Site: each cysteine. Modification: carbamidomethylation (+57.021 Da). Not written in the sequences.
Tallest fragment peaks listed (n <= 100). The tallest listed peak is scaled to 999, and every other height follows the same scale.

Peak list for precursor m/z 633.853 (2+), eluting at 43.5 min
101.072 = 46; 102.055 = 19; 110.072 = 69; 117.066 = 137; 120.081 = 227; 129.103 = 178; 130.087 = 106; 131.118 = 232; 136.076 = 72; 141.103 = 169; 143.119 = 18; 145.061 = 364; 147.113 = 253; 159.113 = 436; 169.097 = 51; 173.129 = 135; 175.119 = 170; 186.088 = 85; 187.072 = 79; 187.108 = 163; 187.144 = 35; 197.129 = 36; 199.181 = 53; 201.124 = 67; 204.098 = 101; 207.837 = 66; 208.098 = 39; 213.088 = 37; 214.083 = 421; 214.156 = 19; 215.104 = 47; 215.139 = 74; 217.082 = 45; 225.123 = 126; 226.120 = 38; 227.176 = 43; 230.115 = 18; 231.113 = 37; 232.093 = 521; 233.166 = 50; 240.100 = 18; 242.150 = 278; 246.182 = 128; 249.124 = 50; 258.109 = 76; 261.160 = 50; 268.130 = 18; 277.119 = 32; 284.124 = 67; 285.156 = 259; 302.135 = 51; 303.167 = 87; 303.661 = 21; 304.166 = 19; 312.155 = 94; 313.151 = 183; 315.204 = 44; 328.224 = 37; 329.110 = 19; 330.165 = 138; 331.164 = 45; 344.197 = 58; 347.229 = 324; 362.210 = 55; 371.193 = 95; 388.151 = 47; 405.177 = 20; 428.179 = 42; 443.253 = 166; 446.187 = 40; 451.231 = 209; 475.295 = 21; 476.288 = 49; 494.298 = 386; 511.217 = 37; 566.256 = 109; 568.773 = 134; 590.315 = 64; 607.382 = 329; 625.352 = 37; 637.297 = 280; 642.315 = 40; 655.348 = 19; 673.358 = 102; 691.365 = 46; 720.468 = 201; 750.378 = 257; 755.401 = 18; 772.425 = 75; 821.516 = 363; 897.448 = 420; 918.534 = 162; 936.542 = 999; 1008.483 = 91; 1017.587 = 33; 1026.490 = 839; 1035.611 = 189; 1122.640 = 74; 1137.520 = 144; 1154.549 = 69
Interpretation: SGSVDTLLFTVK
Assignment confidence: near certain
Chemical formula: C57H95N13O19 | Bond coverage: 10 of 11 | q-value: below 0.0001 | Residues the ladder does not order: S1-G2
Assignments: 117.066 [a2]; 120.081 [imm F]; 129.103 [y1-H2O]; 130.087 [y1-NH3]; 145.061 [b2]; 147.113 [y1]; 159.113 [int SV-CO]; 169.097 [int SV-H2O]; 173.129 [int TV-CO]; 187.108 [int SV]; 187.144 [int TL-CO]; 197.129 [int TL-H2O]; 199.181 [int LL-CO]; 201.124 [int TV]; 204.098 [a3]; 214.083 [b3-H2O]; 215.104 [int VD]; 215.139 [int TL]; 217.082 [int DT]; 227.176 [int LL]; 231.113 [int FT-H2O]; 232.093 [b3]; 233.166 [int LF-CO]; 246.182 [y2]; 249.124 [int FT]; 261.160 [int LF]; 284.124 [int SVD-H2O]; 302.135 [int SVD]; 303.167 [a4]; 312.155 [int DTL-H2O]; 313.151 [b4-H2O]; 328.224 [int TLL]; 330.165 [int DTL]; 331.164 [b4]; 344.197 [int LFT-H2O]; 347.229 [y3]; 362.210 [int LFT]; 428.179 [b5-H2O]; 443.253 [int DTLL]; 446.187 [b5]; 475.295 [int TLLF]; 476.288 [y4-H2O]; 494.298 [y4]; 607.382 [y5]; 642.315 [b7-H2O]; 720.468 [y6]; 755.401 [b8-H2O]; 821.516 [y7]; 918.534 [y8-H2O]; 936.542 [y8]; 1035.611 [y9]; 1122.640 [y10]

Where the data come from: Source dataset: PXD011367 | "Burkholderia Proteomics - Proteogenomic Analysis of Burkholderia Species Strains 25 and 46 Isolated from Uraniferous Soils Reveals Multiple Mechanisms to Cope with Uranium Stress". The sample is from Burkholderia sp. H5.7(2011). Sample details: strain: SRS-46; genome: SAMN08567954; material: cells; treatment: untreated (no uranium); dose: 0 µM uranium; time: 1 day; medium: 4 M medium with 0.04% yeast extract. Digest: trypsin. Measurements were performed with Q Exactive as the instrument.